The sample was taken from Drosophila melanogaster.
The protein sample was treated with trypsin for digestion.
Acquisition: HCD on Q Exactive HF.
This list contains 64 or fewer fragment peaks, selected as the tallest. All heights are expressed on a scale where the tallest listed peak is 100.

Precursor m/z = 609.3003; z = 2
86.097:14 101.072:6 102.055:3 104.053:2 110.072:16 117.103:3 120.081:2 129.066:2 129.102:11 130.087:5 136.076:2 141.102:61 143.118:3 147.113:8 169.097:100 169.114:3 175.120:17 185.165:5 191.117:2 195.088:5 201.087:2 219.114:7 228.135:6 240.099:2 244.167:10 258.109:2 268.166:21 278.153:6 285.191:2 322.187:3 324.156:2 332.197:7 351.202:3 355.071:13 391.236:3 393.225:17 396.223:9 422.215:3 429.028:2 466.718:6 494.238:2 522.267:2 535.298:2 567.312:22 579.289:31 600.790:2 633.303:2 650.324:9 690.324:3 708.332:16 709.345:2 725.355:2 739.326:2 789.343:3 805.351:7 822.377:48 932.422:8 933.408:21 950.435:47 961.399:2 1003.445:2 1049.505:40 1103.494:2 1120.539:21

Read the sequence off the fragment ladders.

Precursor neutral mass is 1216.586 Da (m/z 609.3003, charge state 2+).

y ladder as read from the C-terminus, with water plus a proton (19.018) as the base:
y1 175.120: +156.102 = R
y2 322.187: +147.067 = F
y3 393.225: +71.038 = A
y4 522.267: +129.042 = E
y5 579.289: +57.022 = G
y6 708.332: +129.043 = E
y7 822.377: +114.045 = N
y8 950.435: +128.058 = Q
y9 1049.505: +99.070 = V
y10 1120.539: +71.034 = A
Step from the final y ion to the whole peptide (MH+): 97.05 = P

b series, N-terminal residue first, counted from a proton (1.007):
b2 169.097: +168.090 = a mass that would fit A + P
b3 268.166: +99.069 = V
b4 396.223: +128.057 = Q

Record: peptide PAVQNEGEAFR, matched; mass 1216.584 Da, calculated.

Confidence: very strong, 99%
Labelled peaks: 101.072: imm. Q | 102.055: imm. E | 120.081: imm. F | 141.102: a2 | 169.097: b2 | 175.120: y1 | 191.117: internal AF-CO | 201.087: internal EA | 219.114: internal AF | 228.135: internal VQ | 240.099: internal GEA-H2O | 258.109: internal GEA | 268.166: b3 | 322.187: y2 | 393.225: y3 | 396.223: b4 | 466.718: y8-H2O(2+) | 522.267: y4 | 579.289: y5 | 600.790: prec-NH3(2+) | 690.324: y6-H2O | 708.332: y6 | 805.351: y7-NH3 | 822.377: y7 | 932.422: y8-H2O | 933.408: y8-NH3 | 950.435: y8 | 1049.505: y9 | 1120.539: y10